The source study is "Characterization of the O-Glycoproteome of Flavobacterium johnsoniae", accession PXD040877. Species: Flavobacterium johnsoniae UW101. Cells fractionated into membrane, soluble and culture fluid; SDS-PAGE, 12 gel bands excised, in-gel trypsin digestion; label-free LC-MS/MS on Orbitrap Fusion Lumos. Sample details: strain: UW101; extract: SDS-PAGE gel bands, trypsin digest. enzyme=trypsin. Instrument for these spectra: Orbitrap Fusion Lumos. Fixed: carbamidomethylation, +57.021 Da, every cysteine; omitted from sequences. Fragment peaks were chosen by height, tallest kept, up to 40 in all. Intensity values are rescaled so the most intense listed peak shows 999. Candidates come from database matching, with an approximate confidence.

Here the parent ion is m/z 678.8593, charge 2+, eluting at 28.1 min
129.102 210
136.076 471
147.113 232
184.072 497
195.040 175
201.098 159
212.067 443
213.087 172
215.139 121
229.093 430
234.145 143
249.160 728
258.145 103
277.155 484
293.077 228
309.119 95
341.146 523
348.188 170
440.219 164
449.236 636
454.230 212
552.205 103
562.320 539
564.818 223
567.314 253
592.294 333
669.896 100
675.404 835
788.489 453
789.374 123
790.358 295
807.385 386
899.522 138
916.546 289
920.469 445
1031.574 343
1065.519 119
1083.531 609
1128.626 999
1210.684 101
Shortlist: {"NNPDQILITNSK": "99%"}
Elemental formula: C57H97N17O21
Calculated monoisotopic mass: 1355.7045 Da
Mass error: -0.3 ppm
Intensity explained: 59%
Bond coverage: 10 of 11
Source protein: Trimeric autotransporter adhesin (Fjoh_2050, A5FI90)
Organism: Flavobacterium johnsoniae
Residues whose order the peaks leave open: none
Fragment matches: y10 (1128.626), y6 (675.404), y4 (449.236), y5 (562.320), int. PDQ (341.146), y7 (788.489), b2-NH3 (212.067), b2 (229.093), y9 (1031.574), y8 (916.546), int. PDQIL (567.314), y1 (147.113), y10 2+ (564.818), int. PDQI (454.230), y1-H2O (129.102), int. PD (213.087), y3 (348.188), a2 (201.098), y2 (234.145), y8-NH3 (899.522), int. IT (215.139), b5-NH3 (552.205), b3-NH3 (309.119)